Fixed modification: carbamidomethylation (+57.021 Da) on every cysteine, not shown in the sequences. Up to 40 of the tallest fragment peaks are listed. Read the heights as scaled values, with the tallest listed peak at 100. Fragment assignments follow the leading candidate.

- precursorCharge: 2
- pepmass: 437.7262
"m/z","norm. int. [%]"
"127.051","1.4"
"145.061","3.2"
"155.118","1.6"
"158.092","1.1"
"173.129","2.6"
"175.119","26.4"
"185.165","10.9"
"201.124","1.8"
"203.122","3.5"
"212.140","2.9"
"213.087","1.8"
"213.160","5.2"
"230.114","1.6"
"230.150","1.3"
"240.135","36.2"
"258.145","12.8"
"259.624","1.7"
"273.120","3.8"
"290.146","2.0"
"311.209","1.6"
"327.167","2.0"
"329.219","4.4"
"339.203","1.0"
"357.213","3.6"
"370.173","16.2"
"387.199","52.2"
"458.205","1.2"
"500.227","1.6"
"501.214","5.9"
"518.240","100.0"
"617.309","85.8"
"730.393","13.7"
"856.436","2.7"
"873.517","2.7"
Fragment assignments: 175.119 y1+ +R | 290.146 y2+ +D | 387.199 y3+ +P | 518.240 y4+ +M | 259.624 y4++ | 617.309 y5+ +V | 730.393 y6+ +L | 145.061 b2+ +GS | 258.145 b3+ +L | 357.213 b4+ +V | 158.092 y1-NH3+ | 273.120 y2-NH3+ | 370.173 y3-NH3+ | 500.227 y4-H2O+ | 501.214 y4-NH3+ | 127.051 b2-H2O+ | 240.135 b3-H2O+ | 339.203 b4-H2O+ | 230.150 a3+ | 329.219 a4+ | 173.129 int SL-CO | 185.165 int LV-CO | 201.124 int SL | 213.087 int PD | 213.160 int LV
Candidates:
  GSLVMPDR 0.99
Theoretical neutral mass: 873.4378 Da
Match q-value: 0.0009

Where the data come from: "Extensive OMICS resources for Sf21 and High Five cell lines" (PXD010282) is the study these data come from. The study's record names Spodoptera frugiperda and Trichoplusia ni. Experimental condition: strain: High Five; material: cells; extract: tryptic peptides, high pH reversed-phase prefractionated; method: MaxQuant Andromeda peak list, HCD FTMS. Proteins were cut into peptides with trypsin. Note that fragments of known charge are reported as if singly charged.